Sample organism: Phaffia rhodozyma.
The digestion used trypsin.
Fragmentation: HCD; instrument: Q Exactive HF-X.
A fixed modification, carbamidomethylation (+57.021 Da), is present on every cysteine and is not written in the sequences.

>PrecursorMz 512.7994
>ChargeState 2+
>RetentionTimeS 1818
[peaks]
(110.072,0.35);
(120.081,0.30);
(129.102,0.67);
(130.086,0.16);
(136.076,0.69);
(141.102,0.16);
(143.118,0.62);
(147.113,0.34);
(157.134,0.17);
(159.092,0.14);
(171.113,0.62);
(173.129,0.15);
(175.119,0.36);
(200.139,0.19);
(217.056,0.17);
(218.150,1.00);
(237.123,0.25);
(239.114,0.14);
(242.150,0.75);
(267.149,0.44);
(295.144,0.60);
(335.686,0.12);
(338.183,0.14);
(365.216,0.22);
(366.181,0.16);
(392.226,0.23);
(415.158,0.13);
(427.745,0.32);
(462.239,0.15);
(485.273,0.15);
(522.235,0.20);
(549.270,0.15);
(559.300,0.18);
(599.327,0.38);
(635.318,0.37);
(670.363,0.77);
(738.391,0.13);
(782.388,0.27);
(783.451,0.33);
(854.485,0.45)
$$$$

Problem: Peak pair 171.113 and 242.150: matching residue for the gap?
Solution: A gap of 71.037 fits alanine (A), residue mass 71.037.

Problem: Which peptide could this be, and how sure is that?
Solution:
- GLALASHTVR, 99%

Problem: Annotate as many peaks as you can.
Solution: 175.119 [y1], 599.327 [y5], 670.363 [y6], 335.686 [y6++], 783.451 [y7], 392.226 [y7++], 854.485 [y8], 427.745 [y8++], 171.113 [b2], 242.150 [b3], 143.118 [a2], 239.114 [int HT], 338.183 [int HTV], 110.072 [imm(H)]

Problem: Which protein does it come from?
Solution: Acyl-CoA N-acyltransferase (A0A0F7SRV0), residues 262 to 271.

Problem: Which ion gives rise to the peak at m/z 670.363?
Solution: The peak at m/z 670.363 is y6: the last 6 residues (ASHTVR), charge 1+.

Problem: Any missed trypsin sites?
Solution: The peptide contains none.

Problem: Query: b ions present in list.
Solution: b2 and b3.